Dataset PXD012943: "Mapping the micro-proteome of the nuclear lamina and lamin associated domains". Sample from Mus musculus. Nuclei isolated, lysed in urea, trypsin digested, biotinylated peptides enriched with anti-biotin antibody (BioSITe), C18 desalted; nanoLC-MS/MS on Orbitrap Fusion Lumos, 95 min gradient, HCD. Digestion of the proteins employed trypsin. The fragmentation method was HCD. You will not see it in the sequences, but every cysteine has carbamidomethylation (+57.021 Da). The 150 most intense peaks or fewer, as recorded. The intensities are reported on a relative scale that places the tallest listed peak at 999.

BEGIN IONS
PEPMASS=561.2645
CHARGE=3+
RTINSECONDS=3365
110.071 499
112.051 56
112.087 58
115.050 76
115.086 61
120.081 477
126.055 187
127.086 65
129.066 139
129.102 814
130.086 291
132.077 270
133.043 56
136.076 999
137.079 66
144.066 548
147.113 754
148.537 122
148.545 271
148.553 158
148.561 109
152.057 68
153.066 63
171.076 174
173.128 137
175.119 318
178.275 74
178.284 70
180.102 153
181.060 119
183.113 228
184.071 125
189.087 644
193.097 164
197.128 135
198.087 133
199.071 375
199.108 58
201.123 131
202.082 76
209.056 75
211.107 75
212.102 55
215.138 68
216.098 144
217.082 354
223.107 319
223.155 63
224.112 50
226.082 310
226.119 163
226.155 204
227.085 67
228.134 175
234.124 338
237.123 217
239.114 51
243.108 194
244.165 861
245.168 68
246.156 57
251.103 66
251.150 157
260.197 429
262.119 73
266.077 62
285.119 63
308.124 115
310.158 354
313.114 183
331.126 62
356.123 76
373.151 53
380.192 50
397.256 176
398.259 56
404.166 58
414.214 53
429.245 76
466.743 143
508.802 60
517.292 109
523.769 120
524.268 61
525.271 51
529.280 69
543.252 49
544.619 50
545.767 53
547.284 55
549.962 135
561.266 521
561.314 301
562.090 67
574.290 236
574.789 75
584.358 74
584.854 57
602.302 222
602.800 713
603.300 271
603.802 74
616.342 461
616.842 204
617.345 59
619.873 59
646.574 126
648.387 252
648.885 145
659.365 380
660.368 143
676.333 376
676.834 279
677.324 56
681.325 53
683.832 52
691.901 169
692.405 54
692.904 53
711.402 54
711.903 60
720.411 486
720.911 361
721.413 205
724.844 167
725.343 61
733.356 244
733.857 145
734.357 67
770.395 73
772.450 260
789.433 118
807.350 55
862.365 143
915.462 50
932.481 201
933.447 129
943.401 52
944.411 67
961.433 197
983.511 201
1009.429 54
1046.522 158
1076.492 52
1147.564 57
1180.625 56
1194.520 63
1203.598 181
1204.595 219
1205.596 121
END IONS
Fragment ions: immonium R-NH3 (112.087); immonium F (120.081); y1-H2O (129.102); y1-NH3 (130.086); immonium C(cam) (133.043); y1 (147.113); a2 (189.087); b2-H2O (199.071); b2 (217.082); y2-H2O (226.155); y2 (244.165); y2 iso1 (245.168); b3-H2O (313.114); b3 (331.126); y7^2 (466.743); y8^2 (523.769); y8^2 iso1 (524.268); prec^3 (561.266); y9^2 (574.290); y9^2 iso1 (574.789); y10^2 (602.800); y10^2 iso1 (603.300); y10^2 iso2 (603.802); y5 (659.365); y5 iso1 (660.368); y11^2 (676.333); y11^2 iso1 (676.834); y12-NH3^2 (724.844); y12-NH3^2 iso1 (725.343); y12^2 (733.356); y12^2 iso1 (733.857); y12^2 iso2 (734.357); y6 (772.450); y7-NH3 (915.462); y7 (932.481); y8 (1046.522); y9 (1147.564); y10 (1204.595); y10 iso1 (1205.596)
Best hit: DTNFGTNCICRVPK (99%)
Formula: C69H112N22O23S2
Calculated mass: 1680.7712 Da
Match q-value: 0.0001
Species: Mus musculus
Neutral mass: 1680.772 Da